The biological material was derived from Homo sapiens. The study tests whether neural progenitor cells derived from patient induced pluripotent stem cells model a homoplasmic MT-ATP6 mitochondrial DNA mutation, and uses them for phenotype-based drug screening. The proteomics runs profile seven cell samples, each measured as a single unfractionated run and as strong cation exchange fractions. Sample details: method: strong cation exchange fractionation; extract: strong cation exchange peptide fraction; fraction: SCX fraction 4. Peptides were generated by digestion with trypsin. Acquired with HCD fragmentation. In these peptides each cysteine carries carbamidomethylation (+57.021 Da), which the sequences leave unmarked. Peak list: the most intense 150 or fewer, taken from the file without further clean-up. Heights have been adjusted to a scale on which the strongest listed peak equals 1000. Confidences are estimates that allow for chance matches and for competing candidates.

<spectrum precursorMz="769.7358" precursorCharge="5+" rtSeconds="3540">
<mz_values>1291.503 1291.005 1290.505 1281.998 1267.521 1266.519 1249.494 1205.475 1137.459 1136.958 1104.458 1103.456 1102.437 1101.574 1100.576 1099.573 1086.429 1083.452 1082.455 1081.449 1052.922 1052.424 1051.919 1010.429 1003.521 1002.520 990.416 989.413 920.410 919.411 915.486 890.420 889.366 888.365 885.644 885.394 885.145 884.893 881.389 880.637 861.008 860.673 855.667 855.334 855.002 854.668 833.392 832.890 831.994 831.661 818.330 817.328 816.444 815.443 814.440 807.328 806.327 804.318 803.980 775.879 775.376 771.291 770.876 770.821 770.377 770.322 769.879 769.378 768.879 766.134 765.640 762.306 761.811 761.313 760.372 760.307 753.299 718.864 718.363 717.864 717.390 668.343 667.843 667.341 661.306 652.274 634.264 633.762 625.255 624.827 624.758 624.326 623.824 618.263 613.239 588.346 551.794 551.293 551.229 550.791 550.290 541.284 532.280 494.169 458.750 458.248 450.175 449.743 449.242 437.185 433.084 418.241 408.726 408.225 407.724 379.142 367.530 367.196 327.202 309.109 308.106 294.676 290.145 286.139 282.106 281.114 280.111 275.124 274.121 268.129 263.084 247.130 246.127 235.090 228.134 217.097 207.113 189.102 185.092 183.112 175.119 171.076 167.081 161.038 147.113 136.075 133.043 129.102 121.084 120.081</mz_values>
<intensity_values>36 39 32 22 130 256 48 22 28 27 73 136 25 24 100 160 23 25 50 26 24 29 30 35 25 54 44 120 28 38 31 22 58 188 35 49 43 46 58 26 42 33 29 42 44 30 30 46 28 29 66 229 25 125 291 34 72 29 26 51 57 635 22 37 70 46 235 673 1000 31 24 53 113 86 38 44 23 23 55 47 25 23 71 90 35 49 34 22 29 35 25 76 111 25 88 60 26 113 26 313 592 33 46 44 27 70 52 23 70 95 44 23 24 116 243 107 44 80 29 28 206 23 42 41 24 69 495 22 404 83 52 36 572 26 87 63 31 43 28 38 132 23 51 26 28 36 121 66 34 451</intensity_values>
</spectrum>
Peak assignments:
175.119,y1 +R
290.145,y2 +D
418.241,y3 +K
588.346,y5 +GI
294.676,y5++
717.390,y6 +E
814.440,y7 +P
407.724,y7++
915.486,y8 +T
458.248,y8++
1002.520,y9 +S
1099.573,y10 +P
550.290,y10++
367.196,y10+++
623.824,y11++ +F
667.341,y12++ +S
717.864,y13++ +T
775.376,y14++ +D
832.890,y15++ +D
308.106,b2 +CF
379.142,b3 +A
494.169,b4 +D
652.274,b11++
765.640,b20+++
1205.475,b21++ +D
803.980,b21+++
449.242,y8-H2O++
541.284,y10-H2O++
1290.505,b23-H2O++
133.043,a1
280.111,a2
766.134,precursor-NH3^5
167.081,PS-H2O internal
185.092,PS internal
268.129,PST-H2O internal
286.139,PST internal
120.081,imm. F
121.084,imm. F M+1
281.114,a2 M+1
309.109,b2 M+1
367.530,y10+++ M+1
408.225,y7++ M+1
408.726,y7++ M+2
449.743,y8-H2O++ M+1
458.750,y8++ M+1
550.791,y10++ M+1
551.293,y10++ M+2
551.794,y10++ M+3
624.326,y11++ M+1
624.827,y11++ M+2
667.843,y12++ M+1
668.343,y12++ M+2
718.363,y13++ M+1
718.864,y13++ M+2
775.879,y14++ M+1
804.318,b21+++ M+1
815.443,y7 M+1
816.444,y7 M+2
833.392,y15++ M+1
1003.521,y9 M+1
1100.576,y10 M+1
1101.574,y10 M+2
1291.005,b23-H2O++ M+1
1291.503,b23-H2O++ M+2
Ranking:
1. CFADSLEQTNHEKDSESSNDDTSFPSTPEGIKDR via the M+1 peak [very likely]
PTMs: only the fixed ones
Theoretical neutral mass: 3842.6449 Da
From protein: Reticulon-4 (RTN4, Q9NQC3)
Protein positions: 424-457
Organism: Homo sapiens
Order taken from the database: C1-F2, S5-H11, E12-N19, G30-I31